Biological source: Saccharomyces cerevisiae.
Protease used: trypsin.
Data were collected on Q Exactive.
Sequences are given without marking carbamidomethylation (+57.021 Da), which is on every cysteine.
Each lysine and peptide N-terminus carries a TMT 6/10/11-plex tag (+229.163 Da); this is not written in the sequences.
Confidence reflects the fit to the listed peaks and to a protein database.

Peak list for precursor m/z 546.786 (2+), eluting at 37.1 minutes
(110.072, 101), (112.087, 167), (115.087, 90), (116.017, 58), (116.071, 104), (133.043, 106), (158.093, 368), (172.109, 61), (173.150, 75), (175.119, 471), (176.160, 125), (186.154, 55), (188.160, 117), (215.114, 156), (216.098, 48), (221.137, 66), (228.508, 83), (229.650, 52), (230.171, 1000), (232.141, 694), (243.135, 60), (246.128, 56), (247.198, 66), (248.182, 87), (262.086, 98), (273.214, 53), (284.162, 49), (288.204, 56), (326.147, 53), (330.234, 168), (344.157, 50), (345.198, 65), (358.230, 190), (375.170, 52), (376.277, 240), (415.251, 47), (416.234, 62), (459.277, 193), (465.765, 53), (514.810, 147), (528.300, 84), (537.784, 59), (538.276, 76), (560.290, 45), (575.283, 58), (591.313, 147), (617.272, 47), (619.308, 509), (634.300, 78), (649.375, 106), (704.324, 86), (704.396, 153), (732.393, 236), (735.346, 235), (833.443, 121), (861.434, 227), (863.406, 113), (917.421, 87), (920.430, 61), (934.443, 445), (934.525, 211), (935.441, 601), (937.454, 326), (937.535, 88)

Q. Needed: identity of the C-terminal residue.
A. Residue: arginine (R).

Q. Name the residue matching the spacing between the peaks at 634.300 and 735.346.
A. Observed difference: 101.046. Matching residue: threonine (T). Residue mass: 101.048.

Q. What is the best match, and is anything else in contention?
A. QTCLEGR (confidence 99%)

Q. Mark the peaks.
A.
mz,ion
112.087,imm(R-NH3)
133.043,imm(C(cam))
158.093,y(1)-NH3+
175.119,y(1)+
215.114,y(2)-NH3+
230.171,cleaved tag
232.141,y(2)+
330.234,a(1)+
344.157,y(3)-NH3+
358.230,b(1)+
375.170,int(TCL)
459.277,b(2)+
537.784,p-H2O++
538.276,p-NH3++
591.313,a(3)+
617.272,y(5)-NH3+
619.308,b(3)+
634.300,y(5)+
704.396,a(4)+
732.393,b(4)+
735.346,y(6)+
833.443,a(5)+
861.434,b(5)+